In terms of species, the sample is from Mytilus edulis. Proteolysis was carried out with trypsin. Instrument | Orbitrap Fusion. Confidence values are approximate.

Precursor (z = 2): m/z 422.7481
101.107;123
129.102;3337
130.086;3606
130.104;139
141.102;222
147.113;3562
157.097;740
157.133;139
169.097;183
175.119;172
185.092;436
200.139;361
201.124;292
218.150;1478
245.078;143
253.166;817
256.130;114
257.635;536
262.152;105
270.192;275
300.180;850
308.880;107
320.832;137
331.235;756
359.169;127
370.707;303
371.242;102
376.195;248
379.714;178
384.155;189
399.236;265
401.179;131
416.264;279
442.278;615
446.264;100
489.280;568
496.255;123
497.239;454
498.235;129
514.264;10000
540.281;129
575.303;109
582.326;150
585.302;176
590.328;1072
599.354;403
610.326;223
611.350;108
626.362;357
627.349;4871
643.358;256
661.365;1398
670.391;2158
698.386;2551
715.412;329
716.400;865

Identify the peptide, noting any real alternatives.
#1 LREDLAK (95%)

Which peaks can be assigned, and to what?
mz,ion
514.264,b4
627.349,b5
130.086,y1-NH3
147.113,y1
129.102,y1-H2O
698.386,b6
670.391,a6
218.150,y2
253.166,b2-NH3
331.235,y3
257.635,b4++
497.239,b4-NH3
599.354,a5
200.139,y2-H2O
201.124,y2-NH3
270.192,b2
399.236,b3
610.326,b5-NH3
245.078,int. ED
130.104,y1-H2O iso1
401.179,int. RED
496.255,b4-H2O
101.107,imm(K)
575.303,y5
371.242,a3
446.264,y4

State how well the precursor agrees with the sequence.
The mass error is +0.3 ppm, as the calculated m/z is 422.7480.

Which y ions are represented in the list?
y1, y2, y3, y4 and y5.

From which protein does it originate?
MYH6_7 (MEDL_36678, A0A8S3SV11), residues 899 to 905.

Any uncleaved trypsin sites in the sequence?
Yes: after R2 (1 in all).